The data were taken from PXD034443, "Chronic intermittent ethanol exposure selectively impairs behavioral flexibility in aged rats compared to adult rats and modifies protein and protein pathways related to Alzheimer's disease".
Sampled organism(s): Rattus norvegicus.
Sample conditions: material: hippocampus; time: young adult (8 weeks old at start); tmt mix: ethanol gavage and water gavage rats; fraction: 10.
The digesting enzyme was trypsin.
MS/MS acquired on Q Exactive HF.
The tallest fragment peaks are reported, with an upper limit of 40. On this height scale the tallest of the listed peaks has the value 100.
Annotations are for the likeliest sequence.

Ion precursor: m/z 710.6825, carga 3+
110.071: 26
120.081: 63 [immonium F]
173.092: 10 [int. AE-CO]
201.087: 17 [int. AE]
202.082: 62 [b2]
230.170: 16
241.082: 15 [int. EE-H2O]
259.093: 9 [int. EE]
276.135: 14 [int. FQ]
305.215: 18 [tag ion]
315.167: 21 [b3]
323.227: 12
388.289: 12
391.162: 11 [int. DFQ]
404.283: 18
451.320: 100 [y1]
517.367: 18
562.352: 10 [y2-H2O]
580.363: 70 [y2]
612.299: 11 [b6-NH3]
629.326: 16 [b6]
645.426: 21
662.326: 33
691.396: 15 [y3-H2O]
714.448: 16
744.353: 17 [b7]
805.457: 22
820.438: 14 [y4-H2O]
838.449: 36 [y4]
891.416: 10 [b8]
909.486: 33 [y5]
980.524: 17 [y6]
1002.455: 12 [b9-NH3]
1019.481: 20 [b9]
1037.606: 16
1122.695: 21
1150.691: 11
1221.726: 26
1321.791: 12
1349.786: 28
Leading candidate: SNLSNIDFQMAAEEEK[+304.2071]
Assignment confidence: 99%
Molecular formula: C84[13C]7H145N21[15N]2O33S; Calculated monoisotopic mass: 2129.0271 Da; Error: -0.7 ppm; Bond coverage: 11 of 15; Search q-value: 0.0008; Precursor neutral mass: 2129.026 Da